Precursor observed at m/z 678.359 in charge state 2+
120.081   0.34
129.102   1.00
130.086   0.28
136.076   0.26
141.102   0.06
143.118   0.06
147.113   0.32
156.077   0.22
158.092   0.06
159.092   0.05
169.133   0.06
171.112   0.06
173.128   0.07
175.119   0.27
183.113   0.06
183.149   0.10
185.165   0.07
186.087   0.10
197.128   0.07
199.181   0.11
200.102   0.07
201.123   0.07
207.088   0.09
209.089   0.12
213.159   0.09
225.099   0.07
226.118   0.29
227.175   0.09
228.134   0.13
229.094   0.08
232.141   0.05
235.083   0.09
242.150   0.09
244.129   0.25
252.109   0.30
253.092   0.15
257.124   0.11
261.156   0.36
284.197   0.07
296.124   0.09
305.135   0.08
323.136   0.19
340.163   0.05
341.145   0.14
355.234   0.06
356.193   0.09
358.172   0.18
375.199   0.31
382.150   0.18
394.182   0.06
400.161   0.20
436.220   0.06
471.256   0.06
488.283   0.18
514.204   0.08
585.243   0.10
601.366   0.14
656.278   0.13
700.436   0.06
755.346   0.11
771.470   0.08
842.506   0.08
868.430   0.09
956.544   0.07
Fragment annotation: y1 +K = 147.113, y2 +N = 261.156, y3 +N = 375.199, y4 +L = 488.283, y5 +L = 601.366, y6 +V = 700.436, y7 +A = 771.470, y8 +A = 842.506, y9 +N = 956.544, b3 +FDH = 400.161, b4 +N = 514.204, b5 +A = 585.243, b6 +A = 656.278, b7 +V = 755.346, b8 +L = 868.430, y1-H2O = 129.102, y1-NH3 = 130.086, y2-NH3 = 244.129, y3-NH3 = 358.172, y4-NH3 = 471.256, b3-H2O = 382.150, internal AAV = 242.150, internal NAA = 257.124, internal AVL = 284.197, internal AAVL = 355.234, internal NAAV = 356.193, internal HNAA = 394.182, F immonium = 120.081
Suggested sequence: FDHNAAVLLNNK (firm)
Modified residues: none; Theoretical neutral mass: 1354.6993 Da; Matched intensity: 56%; Bond coverage: 9 of 11; From protein: Large ribosomal subunit protein uL14 (rplN, A0A6A7RWQ8); Location: 79-90; Stretches of unproven order: F1-H3

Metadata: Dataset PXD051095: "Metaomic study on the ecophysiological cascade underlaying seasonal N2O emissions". Conditions of this sample: organism: wastewater treatment plant microbial community; extract: total protein, tryptic peptides. Enzyme used for proteolysis: trypsin. The peptide ions were fragmented by HCD; the mass spectrometer was Q Exactive Plus.